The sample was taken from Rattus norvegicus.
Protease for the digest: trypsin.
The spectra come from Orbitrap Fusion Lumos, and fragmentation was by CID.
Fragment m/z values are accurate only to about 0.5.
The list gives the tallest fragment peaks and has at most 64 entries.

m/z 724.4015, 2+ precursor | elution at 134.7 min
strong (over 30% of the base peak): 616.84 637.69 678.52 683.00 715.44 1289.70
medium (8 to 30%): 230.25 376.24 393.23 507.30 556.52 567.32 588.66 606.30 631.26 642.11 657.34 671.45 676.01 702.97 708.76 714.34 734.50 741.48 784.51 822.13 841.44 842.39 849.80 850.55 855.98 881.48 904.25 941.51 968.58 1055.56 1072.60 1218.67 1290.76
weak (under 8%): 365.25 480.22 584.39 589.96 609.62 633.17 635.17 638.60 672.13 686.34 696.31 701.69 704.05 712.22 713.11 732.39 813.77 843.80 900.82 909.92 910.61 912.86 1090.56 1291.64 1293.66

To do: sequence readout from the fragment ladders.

The precursor m/z of 724.4015 at charge 2+ translates to a neutral mass of 1446.788 Da.

Series: y; read from: C-terminus; start: water plus a proton (19.018):
y1 376.24: +357.22 = K(+229.16)
y2 507.30: +131.06 = M
y3 606.30: +99.00 = V
y4 734.50: +128.20 = Q
y5 881.48: +146.98 = F
y6 968.58: +87.10 = S
y7 1055.56: +86.98 = S
What remains between the final y ion and the whole peptide (MH+)? 392.24 = Y with the terminal +229.16

The b ions, taken from the N-terminus, build up from a proton (1.007):
b1 393.23: +392.22 = Y with the terminal +229.16
b2 480.22: +86.99 = S
b3 567.32: +87.10 = S
b4 714.34: +147.02 = F
b5 842.39: +128.05 = Q
b6 941.51: +99.12 = V
b7 1072.60: +131.09 = M
MH+ - H2O - last b ion: 357.19 = K(+229.16)

For the matched peptide, (tmt)-YSSFQVMK(tmt), the calculated mass is 1446.795 Da.

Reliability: near certain, 99%
Marked peaks: 365.25 [a1]; 376.24 [y1]; 393.23 [b1]; 480.22 [b2]; 507.30 [y2]; 567.32 [b3]; 606.30 [y3]; 686.34 [a4]; 696.31 [b4-H2O]; 714.34 [b4]; 715.44 [precursor-H2O²⁺]; 734.50 [y4]; 842.39 [b5]; 881.48 [y5]; 941.51 [b6]; 968.58 [y6]; 1055.56 [y7]; 1072.60 [b7]